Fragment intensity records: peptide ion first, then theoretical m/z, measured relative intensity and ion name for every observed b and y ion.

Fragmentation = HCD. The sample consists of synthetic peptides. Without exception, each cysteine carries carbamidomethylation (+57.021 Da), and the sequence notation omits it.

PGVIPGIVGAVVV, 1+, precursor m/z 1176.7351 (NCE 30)
1059.656 (0.14) b12
960.588 (0.43) b11
923.592 (0.05) y10
861.519 (0.39) b10
810.508 (0.69) y9
790.482 (0.06) b9
733.461 (0.35) b8
634.392 (0.40) b7
521.308 (0.25) b6
464.287 (0.11) b5
367.234 (1.00) b4
254.150 (0.59) b3
155.081 (0.13) b2

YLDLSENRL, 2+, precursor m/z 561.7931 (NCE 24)
959.516 (0.09) y8
846.432 (1.00) y7
731.405 (0.19) y6
618.321 (0.41) y5
592.298 (0.02) b5
531.289 (0.09) y4
505.266 (0.06) b4
496.246 (0.03) b8++
480.261 (0.03) y8++
423.719 (0.02) y7++
402.246 (0.05) y3
392.182 (0.26) b3
277.155 (0.38) b2

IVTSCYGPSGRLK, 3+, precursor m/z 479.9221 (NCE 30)
1124.552 (0.04) y10
1037.520 (0.07) y9
877.489 (0.27) y8
714.426 (0.54) y7
662.838 (0.28) y12++
657.404 (0.36) y6
613.303 (1.00) y11++
562.779 (0.23) y10++
561.270 (0.02) b5
560.352 (0.07) y5
519.263 (0.30) y9++
473.319 (0.06) y4
439.248 (0.04) y8++
357.716 (0.04) y7++
329.206 (0.06) y6++
314.207 (0.02) b3
260.197 (0.02) y2
213.160 (0.23) b2
147.113 (0.06) y1

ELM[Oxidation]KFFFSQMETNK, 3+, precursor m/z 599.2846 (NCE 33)
1278.582 (0.09) y10
1131.514 (0.08) y9
984.445 (0.17) y8
837.377 (0.77) y7
812.401 (0.12) b6
777.360 (0.08) y12++
750.345 (0.37) y6
703.842 (0.05) y11++
665.333 (0.13) b5
622.286 (1.00) y5
491.246 (0.56) y4
362.203 (0.55) y3
261.156 (0.33) y2
243.134 (0.11) b2
147.113 (0.28) y1

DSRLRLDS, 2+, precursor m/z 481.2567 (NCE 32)
603.346 (0.11) y5
490.262 (0.04) y4
472.251 (0.15) b4
428.735 (0.46) b7++
423.743 (1.00) y7++
380.227 (0.28) y6++
371.222 (0.20) b6++
359.167 (0.02) b3
314.680 (0.07) b5++
221.077 (0.04) y2
203.066 (0.04) b2
106.050 (0.04) y1

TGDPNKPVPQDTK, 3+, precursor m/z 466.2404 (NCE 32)
1026.558 (0.02) y9
912.515 (0.06) y8
809.415 (0.03) b8
784.420 (0.45) y7
710.347 (0.02) b7
687.367 (0.05) y6
648.333 (0.10) y12++
619.822 (0.04) y11++
613.294 (0.08) b6
588.299 (1.00) y5
562.309 (0.33) y10++
513.783 (0.03) y9++
491.246 (0.04) y4
485.199 (0.02) b5
456.761 (0.04) y8++
405.211 (0.01) b8++
392.714 (0.01) y7++
363.187 (0.10) y3
355.677 (0.06) b7++
294.653 (0.08) y5++
274.103 (0.27) b3
248.160 (0.36) y2
159.076 (0.28) b2
147.113 (0.07) y1

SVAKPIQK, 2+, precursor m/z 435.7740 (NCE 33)
724.435 (0.02) b7
684.440 (0.78) y6
613.403 (0.22) y5
596.377 (0.12) b6
485.308 (1.00) y4
483.293 (0.04) b5
392.258 (0.08) y7++
388.255 (0.04) y3
386.240 (0.04) b4
342.724 (0.10) y6++
307.205 (0.02) y5++
275.171 (0.22) y2
258.145 (0.25) b3
187.108 (0.41) b2
147.113 (0.31) y1

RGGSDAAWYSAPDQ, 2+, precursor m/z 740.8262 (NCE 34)
1334.576 (0.03) b13
1122.496 (0.30) b11
1051.459 (0.15) b10
964.427 (0.08) b9
801.364 (0.18) b8
615.284 (0.20) b7
544.247 (0.04) b6
517.225 (0.02) y5
473.210 (0.20) b5
430.193 (0.11) y4
401.186 (0.02) b8++
359.156 (1.00) y3
262.103 (0.35) y2
147.076 (0.28) y1

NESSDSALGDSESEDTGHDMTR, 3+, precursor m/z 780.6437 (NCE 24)
1536.587 (0.08) y14
1364.538 (0.05) y12
1148.464 (0.06) y10
1048.919 (1.00) y20++
1005.403 (0.35) y19++
961.887 (0.35) y18++
932.389 (0.07) y8
904.374 (0.23) y17++
861.358 (0.13) b9
860.858 (0.23) y16++
825.339 (0.47) y15++
817.362 (0.04) y7
804.337 (0.04) b8
768.797 (0.72) y14++
740.286 (0.05) y13++
716.314 (0.09) y6
691.253 (0.03) b7
682.773 (0.07) y12++
620.216 (0.04) b6
574.735 (0.06) y10++
522.234 (0.06) y4
331.125 (0.09) b3
244.093 (0.46) b2
175.119 (0.05) y1

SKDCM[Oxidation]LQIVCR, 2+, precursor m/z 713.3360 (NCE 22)
1251.553 (0.32) b10
1210.538 (1.00) y9
1095.511 (0.46) y8
1091.522 (0.30) b9
992.454 (0.36) b8
879.370 (0.22) b7
788.445 (0.36) y6
675.361 (0.24) y5
669.820 (0.26) y10++
547.302 (0.44) y4
434.218 (0.44) y3
335.150 (0.42) y2
331.161 (0.24) b3
216.134 (0.74) b2
175.119 (0.46) y1

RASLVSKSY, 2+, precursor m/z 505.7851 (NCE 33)
829.489 (0.04) b8
742.457 (0.92) b7
614.362 (0.94) b6
583.309 (0.02) y5
527.330 (1.00) b5
484.240 (0.08) y4
428.262 (0.26) b4
415.248 (0.80) b8++
397.208 (0.07) y3
371.732 (0.04) b7++
315.178 (0.02) b3
307.685 (0.02) b6++
269.113 (0.53) y2
182.081 (0.52) y1

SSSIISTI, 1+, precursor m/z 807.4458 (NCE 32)
676.351 (0.11) b7
488.271 (0.23) b5
375.187 (1.00) b4
262.103 (0.42) b3
233.150 (0.25) y2
175.071 (0.16) b2